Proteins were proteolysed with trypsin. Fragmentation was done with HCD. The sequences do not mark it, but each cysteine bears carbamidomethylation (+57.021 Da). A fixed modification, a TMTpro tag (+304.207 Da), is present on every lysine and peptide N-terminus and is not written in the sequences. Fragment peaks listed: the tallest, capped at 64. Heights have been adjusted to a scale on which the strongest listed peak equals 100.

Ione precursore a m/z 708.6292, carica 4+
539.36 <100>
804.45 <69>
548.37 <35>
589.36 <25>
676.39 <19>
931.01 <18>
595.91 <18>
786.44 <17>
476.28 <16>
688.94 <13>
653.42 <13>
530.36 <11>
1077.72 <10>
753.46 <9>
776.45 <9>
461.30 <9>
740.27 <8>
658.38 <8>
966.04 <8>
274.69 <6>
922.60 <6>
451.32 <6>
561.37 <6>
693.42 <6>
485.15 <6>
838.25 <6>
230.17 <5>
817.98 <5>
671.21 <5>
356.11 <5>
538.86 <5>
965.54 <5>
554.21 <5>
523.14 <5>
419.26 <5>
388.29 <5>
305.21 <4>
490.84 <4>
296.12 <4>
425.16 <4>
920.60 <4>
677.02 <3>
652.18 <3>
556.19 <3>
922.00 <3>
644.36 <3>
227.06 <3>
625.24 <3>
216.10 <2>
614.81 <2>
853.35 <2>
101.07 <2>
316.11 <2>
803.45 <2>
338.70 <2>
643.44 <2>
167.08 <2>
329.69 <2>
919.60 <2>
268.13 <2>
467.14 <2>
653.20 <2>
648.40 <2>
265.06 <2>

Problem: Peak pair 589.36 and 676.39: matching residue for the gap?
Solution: Gap: 87.03 | Match: serine (S) | Residue mass: 87.03

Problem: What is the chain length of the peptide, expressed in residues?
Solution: Residues: 17.

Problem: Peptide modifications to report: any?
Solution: Yes, specifically phosphorylation on S7.

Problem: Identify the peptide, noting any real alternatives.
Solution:
- NGLSQPS[Phospho]EEEADIPKPK: 0.99

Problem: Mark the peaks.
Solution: 101.07 imm Q | 216.10 SQ internal | 265.06 PS[Phospho] internal | 274.69 y2²⁺ | 305.21 cleaved tag | 316.11 EAD internal | 419.26 b1 | 451.32 y1 | 476.28 b2 | 490.84 y3²⁺ | 523.14 PS[Phospho]EE internal | 530.36 y2-H2O | 539.36 y4²⁺ | 548.37 y2 | 561.37 a3 | 589.36 b3 | 595.91 y5²⁺ | 643.44 IPK internal | 648.40 a4 | 652.18 PS[Phospho]EEE internal | 653.42 y6²⁺ | 658.38 b4-H2O | 676.39 b4 | 688.94 y7²⁺ | 753.46 y8²⁺ | 776.45 a5 | 786.44 b5-H2O | 804.45 b5 | 817.98 y9²⁺ | 965.54 y12-H3PO4²⁺ | 966.04 y12-H3PO4²⁺ isotope | 1077.72 y4

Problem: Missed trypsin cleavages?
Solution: Missed sites: 0.

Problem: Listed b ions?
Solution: b1, b2, b3, b4 and b5.

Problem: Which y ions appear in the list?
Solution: y1, y2, y3, y4, y5, y6, y7, y8 and y9.

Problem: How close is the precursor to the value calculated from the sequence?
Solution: The theoretical m/z is 708.6307, which gives an error of -2.1 ppm.